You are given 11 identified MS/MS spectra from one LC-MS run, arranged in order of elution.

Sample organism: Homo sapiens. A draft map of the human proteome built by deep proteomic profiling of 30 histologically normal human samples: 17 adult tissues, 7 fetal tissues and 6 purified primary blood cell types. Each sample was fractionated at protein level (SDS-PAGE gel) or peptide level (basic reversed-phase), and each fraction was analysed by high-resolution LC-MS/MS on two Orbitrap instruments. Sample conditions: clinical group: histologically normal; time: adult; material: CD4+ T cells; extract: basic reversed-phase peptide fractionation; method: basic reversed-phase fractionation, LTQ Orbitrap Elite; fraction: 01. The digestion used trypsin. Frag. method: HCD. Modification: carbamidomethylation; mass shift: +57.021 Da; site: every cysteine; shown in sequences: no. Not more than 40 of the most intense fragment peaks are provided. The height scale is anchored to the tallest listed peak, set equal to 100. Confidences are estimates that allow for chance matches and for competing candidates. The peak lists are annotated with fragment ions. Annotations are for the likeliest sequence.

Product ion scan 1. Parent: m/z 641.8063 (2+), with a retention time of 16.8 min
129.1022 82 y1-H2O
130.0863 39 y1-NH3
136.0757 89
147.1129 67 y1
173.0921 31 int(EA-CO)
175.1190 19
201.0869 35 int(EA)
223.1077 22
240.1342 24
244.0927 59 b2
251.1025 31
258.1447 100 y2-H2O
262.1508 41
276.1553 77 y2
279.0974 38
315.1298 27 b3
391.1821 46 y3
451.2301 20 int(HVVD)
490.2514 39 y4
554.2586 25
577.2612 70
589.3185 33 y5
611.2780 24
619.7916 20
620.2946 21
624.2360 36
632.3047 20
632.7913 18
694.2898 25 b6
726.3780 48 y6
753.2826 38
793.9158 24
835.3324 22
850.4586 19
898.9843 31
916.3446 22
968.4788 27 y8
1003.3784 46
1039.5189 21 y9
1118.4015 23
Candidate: [Carbamyl]-AEANQHVVDEK, confident
Matched intensity: 52%
Bond coverage: 8 of 10
Species: Homo sapiens

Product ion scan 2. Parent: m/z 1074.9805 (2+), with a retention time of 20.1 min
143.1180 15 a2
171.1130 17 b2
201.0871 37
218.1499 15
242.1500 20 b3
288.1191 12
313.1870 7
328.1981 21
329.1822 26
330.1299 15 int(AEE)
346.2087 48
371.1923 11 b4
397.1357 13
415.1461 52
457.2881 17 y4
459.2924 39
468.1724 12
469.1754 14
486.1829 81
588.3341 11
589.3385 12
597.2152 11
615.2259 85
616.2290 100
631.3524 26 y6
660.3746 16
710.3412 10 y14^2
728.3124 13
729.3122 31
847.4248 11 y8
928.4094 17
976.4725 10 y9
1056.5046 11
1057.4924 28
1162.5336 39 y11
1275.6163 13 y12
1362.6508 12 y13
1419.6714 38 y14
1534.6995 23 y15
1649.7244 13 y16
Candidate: AVAEEDN[Deamidated]GSIGEETDSSPGRK, confident
Matched intensity: 29%
Bond coverage: 13 of 20
Species: Homo sapiens

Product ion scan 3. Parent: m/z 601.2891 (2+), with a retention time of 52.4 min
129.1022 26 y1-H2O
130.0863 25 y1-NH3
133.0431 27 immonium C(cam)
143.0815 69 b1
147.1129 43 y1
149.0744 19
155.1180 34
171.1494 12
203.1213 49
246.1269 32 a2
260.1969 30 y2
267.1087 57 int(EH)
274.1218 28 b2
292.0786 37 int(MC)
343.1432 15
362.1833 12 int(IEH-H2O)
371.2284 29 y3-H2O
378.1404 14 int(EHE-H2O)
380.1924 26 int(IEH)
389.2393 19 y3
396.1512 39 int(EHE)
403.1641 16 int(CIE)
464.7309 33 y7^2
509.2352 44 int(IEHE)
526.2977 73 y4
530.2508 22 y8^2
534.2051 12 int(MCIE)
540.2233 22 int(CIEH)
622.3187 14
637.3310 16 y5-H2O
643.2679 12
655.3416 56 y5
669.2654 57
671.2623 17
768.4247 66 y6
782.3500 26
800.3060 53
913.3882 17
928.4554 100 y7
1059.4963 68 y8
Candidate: [Carbamyl]-VMCIEHEIK, confident
Matched intensity: 76%
Bond coverage: 8 of 8
Species: Homo sapiens

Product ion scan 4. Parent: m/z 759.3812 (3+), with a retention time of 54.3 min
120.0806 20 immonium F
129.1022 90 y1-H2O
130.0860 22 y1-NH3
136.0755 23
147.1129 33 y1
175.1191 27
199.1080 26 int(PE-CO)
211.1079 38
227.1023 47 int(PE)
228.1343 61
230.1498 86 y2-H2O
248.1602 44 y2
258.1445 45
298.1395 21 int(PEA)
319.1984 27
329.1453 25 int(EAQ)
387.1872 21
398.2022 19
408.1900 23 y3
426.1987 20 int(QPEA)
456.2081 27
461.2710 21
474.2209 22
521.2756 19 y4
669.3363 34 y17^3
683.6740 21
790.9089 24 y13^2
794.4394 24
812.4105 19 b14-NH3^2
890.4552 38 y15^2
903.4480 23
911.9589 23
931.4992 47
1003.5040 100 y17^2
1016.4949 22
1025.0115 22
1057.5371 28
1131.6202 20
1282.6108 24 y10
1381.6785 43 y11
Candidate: [Carbamyl]-VQPEAQAKVDVFREDLCTK, confident
Matched intensity: 58%
Bond coverage: 9 of 18
Species: Homo sapiens

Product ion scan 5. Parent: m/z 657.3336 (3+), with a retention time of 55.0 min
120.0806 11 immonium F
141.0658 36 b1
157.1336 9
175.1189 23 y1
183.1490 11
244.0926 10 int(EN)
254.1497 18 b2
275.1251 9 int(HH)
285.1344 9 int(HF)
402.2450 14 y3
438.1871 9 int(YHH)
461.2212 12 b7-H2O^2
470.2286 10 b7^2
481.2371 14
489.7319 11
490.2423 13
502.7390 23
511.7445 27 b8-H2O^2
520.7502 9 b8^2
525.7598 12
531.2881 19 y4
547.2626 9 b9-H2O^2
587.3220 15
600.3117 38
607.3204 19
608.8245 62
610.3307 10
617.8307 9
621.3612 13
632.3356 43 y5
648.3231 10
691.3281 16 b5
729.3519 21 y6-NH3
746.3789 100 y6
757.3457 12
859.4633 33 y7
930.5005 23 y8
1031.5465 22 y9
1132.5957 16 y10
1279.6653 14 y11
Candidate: [Carbamyl]-PLYHHFTTAINTENIR, confident
Matched intensity: 65%
Bond coverage: 12 of 15
Species: Homo sapiens

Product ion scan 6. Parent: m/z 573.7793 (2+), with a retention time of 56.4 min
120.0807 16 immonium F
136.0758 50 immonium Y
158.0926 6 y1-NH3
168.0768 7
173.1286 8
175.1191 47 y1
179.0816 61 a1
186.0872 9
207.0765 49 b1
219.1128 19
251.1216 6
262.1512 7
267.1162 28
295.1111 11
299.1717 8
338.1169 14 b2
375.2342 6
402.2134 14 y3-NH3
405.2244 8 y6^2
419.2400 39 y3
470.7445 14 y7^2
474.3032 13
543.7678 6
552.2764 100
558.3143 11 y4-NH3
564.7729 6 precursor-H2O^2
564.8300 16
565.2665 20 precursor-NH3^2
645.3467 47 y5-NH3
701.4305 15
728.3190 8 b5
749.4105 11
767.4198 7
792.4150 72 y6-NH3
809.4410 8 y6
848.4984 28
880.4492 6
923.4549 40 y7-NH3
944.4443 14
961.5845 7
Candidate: [Carbamyl]-YMFSRPFR, confident
Matched intensity: 61%
Bond coverage: 4 of 7
Species: Homo sapiens

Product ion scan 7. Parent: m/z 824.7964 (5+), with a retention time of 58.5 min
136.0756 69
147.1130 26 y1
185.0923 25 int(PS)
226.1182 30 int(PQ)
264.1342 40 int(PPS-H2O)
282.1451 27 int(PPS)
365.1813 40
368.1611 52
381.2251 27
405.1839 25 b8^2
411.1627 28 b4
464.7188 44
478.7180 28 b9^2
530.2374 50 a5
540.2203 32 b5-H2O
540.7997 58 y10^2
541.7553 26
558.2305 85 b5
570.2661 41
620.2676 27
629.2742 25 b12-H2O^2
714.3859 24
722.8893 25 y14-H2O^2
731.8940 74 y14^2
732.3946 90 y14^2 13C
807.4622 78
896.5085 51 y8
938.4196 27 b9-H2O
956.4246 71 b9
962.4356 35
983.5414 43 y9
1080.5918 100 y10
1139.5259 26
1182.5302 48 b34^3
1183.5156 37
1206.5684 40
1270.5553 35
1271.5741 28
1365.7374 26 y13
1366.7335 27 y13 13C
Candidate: EGSHFPGPFMTSIGPAESHPHTPQMPPSTPSSSFLTTLK, probable
Matched intensity: 63%
Bond coverage: 11 of 38
Species: Homo sapiens

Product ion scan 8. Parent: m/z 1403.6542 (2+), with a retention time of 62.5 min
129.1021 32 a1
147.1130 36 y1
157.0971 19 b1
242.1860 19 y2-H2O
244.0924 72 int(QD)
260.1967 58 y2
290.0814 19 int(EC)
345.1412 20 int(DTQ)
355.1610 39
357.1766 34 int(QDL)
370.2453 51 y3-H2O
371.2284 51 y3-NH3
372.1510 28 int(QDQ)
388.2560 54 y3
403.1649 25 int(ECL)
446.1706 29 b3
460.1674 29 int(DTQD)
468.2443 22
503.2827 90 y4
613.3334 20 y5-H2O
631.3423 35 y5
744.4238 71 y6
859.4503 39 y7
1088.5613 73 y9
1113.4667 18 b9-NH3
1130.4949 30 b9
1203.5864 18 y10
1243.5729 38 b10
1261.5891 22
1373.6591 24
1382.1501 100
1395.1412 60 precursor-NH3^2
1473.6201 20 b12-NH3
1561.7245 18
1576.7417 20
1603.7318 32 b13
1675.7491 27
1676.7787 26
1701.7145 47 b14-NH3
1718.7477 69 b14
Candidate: [Carbamyl]-IECLQGDRDLCSLDTQDLQDQLK, confident
Matched intensity: 80%
Bond coverage: 13 of 22
Species: Homo sapiens

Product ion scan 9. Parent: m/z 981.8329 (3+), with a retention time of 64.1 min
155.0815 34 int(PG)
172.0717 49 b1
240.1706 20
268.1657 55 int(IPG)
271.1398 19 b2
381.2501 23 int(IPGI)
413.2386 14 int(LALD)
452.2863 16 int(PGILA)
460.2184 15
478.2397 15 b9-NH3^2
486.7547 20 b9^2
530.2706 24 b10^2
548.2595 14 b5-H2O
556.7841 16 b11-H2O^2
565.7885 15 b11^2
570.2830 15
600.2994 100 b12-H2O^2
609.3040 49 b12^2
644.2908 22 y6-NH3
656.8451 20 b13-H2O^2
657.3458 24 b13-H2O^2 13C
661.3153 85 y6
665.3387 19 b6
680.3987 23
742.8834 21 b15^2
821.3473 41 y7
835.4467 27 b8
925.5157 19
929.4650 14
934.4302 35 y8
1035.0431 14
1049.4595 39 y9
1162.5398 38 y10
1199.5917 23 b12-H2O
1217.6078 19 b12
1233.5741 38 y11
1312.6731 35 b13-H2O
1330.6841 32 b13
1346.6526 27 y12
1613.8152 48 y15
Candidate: [Carbamyl]-QVASHVGLHSASIPGILALDLCPSDTNK, probable
Matched intensity: 90%
Bond coverage: 17 of 27
Species: Homo sapiens

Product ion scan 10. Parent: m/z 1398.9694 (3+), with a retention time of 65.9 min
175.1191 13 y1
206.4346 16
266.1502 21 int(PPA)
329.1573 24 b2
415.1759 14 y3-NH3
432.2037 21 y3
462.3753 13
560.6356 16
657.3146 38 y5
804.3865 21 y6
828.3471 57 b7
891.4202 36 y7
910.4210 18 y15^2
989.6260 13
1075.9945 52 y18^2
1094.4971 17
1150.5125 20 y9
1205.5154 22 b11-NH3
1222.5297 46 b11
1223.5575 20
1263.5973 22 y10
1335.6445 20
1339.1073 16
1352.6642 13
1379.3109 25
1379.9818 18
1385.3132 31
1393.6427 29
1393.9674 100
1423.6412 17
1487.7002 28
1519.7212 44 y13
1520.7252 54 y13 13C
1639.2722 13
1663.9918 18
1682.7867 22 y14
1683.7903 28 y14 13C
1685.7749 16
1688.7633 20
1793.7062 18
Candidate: [Carbamyl]-ERPGSEEPPAEPVSFYTQPFSHYGQALCVSFPQPCR, probable
Matched intensity: 54%
Bond coverage: 14 of 35
Species: Homo sapiens

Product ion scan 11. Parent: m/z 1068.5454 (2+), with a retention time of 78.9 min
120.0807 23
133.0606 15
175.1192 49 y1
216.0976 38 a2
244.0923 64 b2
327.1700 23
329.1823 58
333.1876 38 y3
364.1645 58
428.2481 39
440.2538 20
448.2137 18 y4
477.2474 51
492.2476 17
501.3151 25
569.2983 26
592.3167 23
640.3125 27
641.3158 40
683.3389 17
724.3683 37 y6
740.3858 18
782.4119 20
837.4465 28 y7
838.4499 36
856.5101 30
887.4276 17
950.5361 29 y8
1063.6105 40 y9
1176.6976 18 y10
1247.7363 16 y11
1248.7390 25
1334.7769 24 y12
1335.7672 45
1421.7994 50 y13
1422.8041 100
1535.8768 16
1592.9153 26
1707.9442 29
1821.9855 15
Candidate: DQAN[Deamidated]DGLSSALLILYLDSAR, confident
Matched intensity: 35%
Bond coverage: 12 of 19
Species: Homo sapiens